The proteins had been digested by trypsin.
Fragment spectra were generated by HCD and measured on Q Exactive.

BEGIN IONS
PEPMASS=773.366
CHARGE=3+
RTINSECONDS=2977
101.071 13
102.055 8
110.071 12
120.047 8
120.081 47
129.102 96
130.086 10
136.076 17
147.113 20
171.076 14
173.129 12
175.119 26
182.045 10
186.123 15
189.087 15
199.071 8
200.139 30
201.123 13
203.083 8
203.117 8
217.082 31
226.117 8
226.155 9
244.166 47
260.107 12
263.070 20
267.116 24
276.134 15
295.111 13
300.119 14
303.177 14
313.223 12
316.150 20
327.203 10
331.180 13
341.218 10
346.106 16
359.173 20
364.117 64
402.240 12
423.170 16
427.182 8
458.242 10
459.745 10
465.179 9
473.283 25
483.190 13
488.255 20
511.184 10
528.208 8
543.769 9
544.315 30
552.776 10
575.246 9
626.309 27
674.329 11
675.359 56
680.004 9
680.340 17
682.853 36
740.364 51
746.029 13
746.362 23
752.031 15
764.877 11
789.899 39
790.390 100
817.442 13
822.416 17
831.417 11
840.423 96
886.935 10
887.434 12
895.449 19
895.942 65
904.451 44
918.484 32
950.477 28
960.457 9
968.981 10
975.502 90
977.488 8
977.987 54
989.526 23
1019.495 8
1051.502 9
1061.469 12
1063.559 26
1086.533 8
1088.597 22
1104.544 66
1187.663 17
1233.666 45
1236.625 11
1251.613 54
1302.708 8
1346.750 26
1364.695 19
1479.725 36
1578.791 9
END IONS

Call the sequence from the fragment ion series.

Converting the precursor at m/z 773.366 (3+) to neutral mass gives 2317.076 Da.

y-ion ladder, read starting at the C-terminus, from H2O plus a proton (19.018):
y1 175.119: +156.101 = R
y2 303.177: +128.058 = Q
y4 473.283: +170.106 = possibly A + V, or G + L/I
y5 544.315: +71.032 = A
y6 675.359: +131.044 = M
y7 790.390: +115.031 = D
y8 918.484: +128.094 = K
y9 975.502: +57.018 = G
y10 1104.544: +129.042 = E
y11 1251.613: +147.069 = F
y12 1364.695: +113.082 = L/I
y13 1479.725: +115.030 = D
y14 1578.791: +99.066 = V
Delta (MH+ - last y): 739.29 = a gap (residues unknown)

b series, read from the N-terminus, beginning at a proton (1.007):
b2 217.082: +216.075 = possibly D + T, or E + S
b3 364.117: +147.035 = M(+15.99)
b4 511.184: +147.067 = F

Joining the ladders at b 511.184 and y 1578.791: 229.12 = possibly Q + T

Reading, N- to C-terminus: [216.075]M(ox)F[229.12]VDLFEGKDMA[170.106]QR (unresolved stretches are given as masses). Leu and Ile weigh the same, so both are written L.

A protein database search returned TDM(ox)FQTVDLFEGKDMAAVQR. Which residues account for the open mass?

The gap of 216.075 is TD, calculated 216.075.
The gap of 229.12 is QT, calculated 229.106.
The gap of 170.106 is AV, calculated 170.106.
Its calculated mass is 2317.072 Da, and the precursor gives 2317.076.

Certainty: 99%
Explained peaks: y7 = 790.390; y15^2 = 840.423; y9 = 975.502; y10 = 1104.544; y16-NH3^2 = 895.942; b3 = 364.117; y6 = 675.359; y11 = 1251.613; y17^2 = 977.987; y13^2 = 740.364; F immonium = 120.081; y16^2 = 904.451; y14^2 = 789.899; y13 = 1479.725; y12^2 = 682.853; y8 = 918.484; b2 = 217.082; y5 = 544.315; y11^2 = 626.309; y1 = 175.119; y4 = 473.283; int. M(ox)F-CO = 267.116; int. TVD = 316.150; int. DM(ox) = 263.070; y9^2 = 488.255; y12 = 1364.695; y16-H2O^2 = 895.449; b3-H2O = 346.106; int. M(ox)FQ = 423.170; precursor-CH4SO^3 = 752.031; int. GK = 186.123; int. FQ = 276.134; a2 = 189.087; b3-CH4SO = 300.119; y2 = 303.177; int. M(ox)F = 295.111; a4 = 483.190; Q immonium = 101.071; int. TV = 201.123; int. TV-CO = 173.129; y15-H2O^2 = 831.417; y8^2 = 459.745; b4 = 511.184; y10^2 = 552.776; y17-H2O^2 = 968.981; y18^2 = 1051.502; y10-H2O^2 = 543.769; y14 = 1578.791; b5-CH4SO = 575.246; E immonium = 102.055; y10-H2O = 1086.533; b2-H2O = 199.071; int. MA = 203.083